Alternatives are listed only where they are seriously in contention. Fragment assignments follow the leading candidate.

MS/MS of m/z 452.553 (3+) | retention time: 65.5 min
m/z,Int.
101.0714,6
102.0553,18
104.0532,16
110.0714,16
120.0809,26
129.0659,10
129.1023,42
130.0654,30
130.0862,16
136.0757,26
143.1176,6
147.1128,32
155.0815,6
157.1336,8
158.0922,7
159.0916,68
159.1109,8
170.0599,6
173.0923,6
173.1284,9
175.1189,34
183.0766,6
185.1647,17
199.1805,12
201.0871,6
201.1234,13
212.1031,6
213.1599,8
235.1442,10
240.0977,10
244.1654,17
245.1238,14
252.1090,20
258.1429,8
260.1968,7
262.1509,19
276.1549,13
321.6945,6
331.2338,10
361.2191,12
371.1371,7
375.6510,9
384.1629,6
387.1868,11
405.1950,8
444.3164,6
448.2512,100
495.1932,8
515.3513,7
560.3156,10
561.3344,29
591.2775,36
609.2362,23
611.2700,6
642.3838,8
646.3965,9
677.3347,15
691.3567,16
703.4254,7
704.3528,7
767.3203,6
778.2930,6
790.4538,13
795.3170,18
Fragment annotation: 102.0553 (imm. E); 110.0714 (imm. H); 158.0922 (y1-NH3); 159.0916 (imm. W); 173.1284 (int. LS-CO); 175.1189 (y1); 201.1234 (int. LS); 245.1238 (y2-NH3); 252.1090 (b2); 262.1509 (y2); 361.2191 (y3); 448.2512 (y4); 495.1932 (b4); 561.3344 (y5); 609.2362 (b5); 767.3203 (a6); 778.2930 (b6-NH3); 795.3170 (b6)
Top candidate: NHNENWLSVSR (0.99)
Modifications: none
Molecular formula: C57H86N20O19
Calculated monoisotopic mass: 1354.6378 Da
Bonds covered: 8 of 10
Species: Homo sapiens
Precursor neutral mass: 1354.637 Da
Residues the ladder does not order: N1-H2, N3-E4

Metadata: Species in the dataset: Homo sapiens and Mus musculus. The digesting enzyme was trypsin. The instrument in this experiment was Q Exactive.